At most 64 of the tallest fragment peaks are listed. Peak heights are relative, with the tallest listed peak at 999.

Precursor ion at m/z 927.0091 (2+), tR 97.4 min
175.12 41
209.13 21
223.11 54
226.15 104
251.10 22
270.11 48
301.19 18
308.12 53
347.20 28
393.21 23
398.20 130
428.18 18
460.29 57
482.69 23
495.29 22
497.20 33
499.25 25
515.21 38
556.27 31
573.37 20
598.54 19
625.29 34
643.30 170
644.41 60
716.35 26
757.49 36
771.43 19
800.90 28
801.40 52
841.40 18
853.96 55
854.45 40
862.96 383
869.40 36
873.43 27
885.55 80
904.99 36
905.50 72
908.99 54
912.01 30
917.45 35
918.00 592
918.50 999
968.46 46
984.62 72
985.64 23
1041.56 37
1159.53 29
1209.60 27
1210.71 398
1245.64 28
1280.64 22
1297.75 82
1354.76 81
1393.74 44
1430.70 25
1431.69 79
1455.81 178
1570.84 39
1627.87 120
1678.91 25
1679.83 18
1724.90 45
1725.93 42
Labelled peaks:
y1 +R 175.12
y3 +TA 347.20
y4 +L 460.29
y5 +I 573.37
y6 +A 644.41
y7 +I 757.49
y8 +Q 885.55
y9 +V 984.62
y11 +PE 1210.71
y12 +S 1297.75
y13 +G 1354.76
y14 +T 1455.81
y15 +D 1570.84
y16 +G 1627.87
y17 +P 1724.90
y17²⁺ 862.96
b2 +KP 226.15
b4 +GD 398.20
b5 +T 499.25
b6 +G 556.27
b7 +S 643.30
b9 +PE 869.40
b10 +V 968.46
b12 +QI 1209.60
b13 +A 1280.64
b14 +I 1393.74
b17 +LTA 1678.91
y17-H2O²⁺ 853.96
y17-NH3²⁺ 854.45
b2-NH3 209.13
b7-H2O 625.29
a9 841.40
precursor-H2O²⁺ 918.00
precursor-NH3²⁺ 918.50
int PGD 270.11
int PGDTGS 515.21
Suggested sequence: KPGDTGSPEVQIAILTAR
Probability: 0.99
PTMs: none
Elemental formula: C80H137N23O27
Matched intensity: 82%
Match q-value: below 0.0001
Protein: Small ribosomal subunit protein uS15 (rpsO, C0CZS0)
Position in protein: 45-62
Observed mass: 1852.004 Da
Residues whose order the peaks leave open: P8-E9, T16-A17

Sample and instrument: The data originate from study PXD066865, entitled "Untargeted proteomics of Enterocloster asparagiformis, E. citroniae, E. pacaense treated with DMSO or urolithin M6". Study of urolithin metabolism by gut Enterocloster species. Cultures of E. asparagiformis, E. citroniae and E. pacaense were treated with urolithin M6 or DMSO vehicle, and untargeted proteomics was used to find proteins induced by the urolithin, leading to a 10-hydroxy urolithin dehydroxylase operon (uxd). Recorded for this sample: material: cell lysate; treatment: vehicle (DMSO); time: 4 h. Proteins were digested with trypsin. MS used: Orbitrap Fusion.